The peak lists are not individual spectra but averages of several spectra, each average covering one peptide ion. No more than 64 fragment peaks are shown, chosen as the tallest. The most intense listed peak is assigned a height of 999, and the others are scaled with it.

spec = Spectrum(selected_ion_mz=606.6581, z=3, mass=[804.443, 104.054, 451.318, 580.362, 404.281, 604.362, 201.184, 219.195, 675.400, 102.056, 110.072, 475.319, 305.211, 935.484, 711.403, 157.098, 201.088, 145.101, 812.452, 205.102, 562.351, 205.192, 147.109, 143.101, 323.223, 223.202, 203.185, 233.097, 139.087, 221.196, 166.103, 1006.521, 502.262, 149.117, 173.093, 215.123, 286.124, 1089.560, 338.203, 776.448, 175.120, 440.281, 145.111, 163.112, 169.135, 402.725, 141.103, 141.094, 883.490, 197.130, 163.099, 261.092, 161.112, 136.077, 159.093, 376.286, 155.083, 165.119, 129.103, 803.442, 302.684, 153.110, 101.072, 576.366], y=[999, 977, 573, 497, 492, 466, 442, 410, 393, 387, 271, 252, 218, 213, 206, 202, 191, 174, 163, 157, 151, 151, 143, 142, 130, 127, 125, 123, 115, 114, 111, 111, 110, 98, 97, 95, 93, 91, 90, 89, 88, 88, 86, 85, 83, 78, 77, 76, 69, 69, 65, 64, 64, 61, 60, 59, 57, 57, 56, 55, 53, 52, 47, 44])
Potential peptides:
1. [iTRAQ8plex]-VAEAEMATMEK[iTRAQ8plex], 99%
Modified residues: an iTRAQ 8-plex tag on the N-terminus and an iTRAQ 8-plex tag on K11; Formula: C63[13C]14H132N18[15N]2O25S2; Matched intensity: 63%; Backbone bonds with an ion: 10 of 10; From protein: Leucine--tRNA ligase (leuS, P07813); Position in protein: 290-300
Assignments: [(451.318, "y1"), (580.362, "y2"), (711.403, "y3"), (812.452, "y4"), (883.490, "y5"), (404.281, "b1"), (475.319, "b2"), (604.362, "b3"), (675.400, "b4"), (804.443, "b5"), (935.484, "b6"), (1006.521, "b7"), (562.351, "y2-H2O"), (1089.560, "b8-H2O"), (376.286, "a1"), (576.366, "a3"), (776.448, "a5"), (145.101, "internal AT-CO"), (155.083, "internal AT-H2O"), (173.093, "internal AT"), (201.088, "internal AE"), (205.102, "internal TM-CO"), (233.097, "internal TM"), (261.092, "internal EM"), (102.056, "E immonium"), (104.054, "M immonium"), (305.211, "tag ion")]

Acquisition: The biological source of the sample is Escherichia coli. For these spectra the fragmentation method was HCD.